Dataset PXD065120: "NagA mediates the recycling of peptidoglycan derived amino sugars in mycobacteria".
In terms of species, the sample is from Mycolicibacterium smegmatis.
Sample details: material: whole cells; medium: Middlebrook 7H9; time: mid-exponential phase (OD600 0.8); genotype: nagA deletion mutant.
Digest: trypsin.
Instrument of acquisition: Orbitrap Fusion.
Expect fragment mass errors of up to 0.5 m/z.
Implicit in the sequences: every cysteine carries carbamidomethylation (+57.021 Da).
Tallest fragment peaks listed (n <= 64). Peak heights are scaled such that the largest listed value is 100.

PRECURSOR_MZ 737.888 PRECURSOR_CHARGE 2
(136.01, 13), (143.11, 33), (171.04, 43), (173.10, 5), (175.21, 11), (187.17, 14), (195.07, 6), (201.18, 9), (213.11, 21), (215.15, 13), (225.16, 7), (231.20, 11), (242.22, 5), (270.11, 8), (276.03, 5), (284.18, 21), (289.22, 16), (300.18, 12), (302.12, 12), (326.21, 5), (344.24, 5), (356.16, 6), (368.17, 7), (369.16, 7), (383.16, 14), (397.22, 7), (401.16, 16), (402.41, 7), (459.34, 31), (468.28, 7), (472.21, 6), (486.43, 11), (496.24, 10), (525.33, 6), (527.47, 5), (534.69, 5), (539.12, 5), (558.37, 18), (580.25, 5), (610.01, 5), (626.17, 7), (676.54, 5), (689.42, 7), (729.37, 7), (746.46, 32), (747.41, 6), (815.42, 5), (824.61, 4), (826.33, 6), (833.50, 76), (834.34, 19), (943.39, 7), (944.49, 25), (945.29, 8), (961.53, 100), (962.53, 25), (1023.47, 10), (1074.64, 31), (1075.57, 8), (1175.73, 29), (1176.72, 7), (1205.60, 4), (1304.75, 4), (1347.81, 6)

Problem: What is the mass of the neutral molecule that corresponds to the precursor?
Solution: 1473.761 Da, i.e. (m/z − 1.00728) × 2.

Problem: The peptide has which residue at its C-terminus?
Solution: Arginine (R)

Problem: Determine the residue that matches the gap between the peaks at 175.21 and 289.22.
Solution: Difference 114.01, in line with asparagine (N) (residue mass 114.04).

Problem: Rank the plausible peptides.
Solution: VAETIQSGMVGINR
ID confidence: 0.99

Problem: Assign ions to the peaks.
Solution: 143.11 is a2, 171.04 is b2, 175.21 is y1, 289.22 is y2, 300.18 is b3, 383.16 is b4-H2O, 401.16 is b4, 459.34 is y4, 486.43 is a5, 496.24 is b5-H2O, 558.37 is y5, 689.42 is y6, 746.46 is y7, 747.41 is y7 isotope, 815.42 is y8-H2O, 833.50 is y8, 834.34 is y8 isotope, 944.49 is y9-NH3, 961.53 is y9, 962.53 is y9 isotope, 1074.64 is y10, 1075.57 is y10 isotope, 1175.73 is y11, 1176.72 is y11 isotope, 1304.75 is y12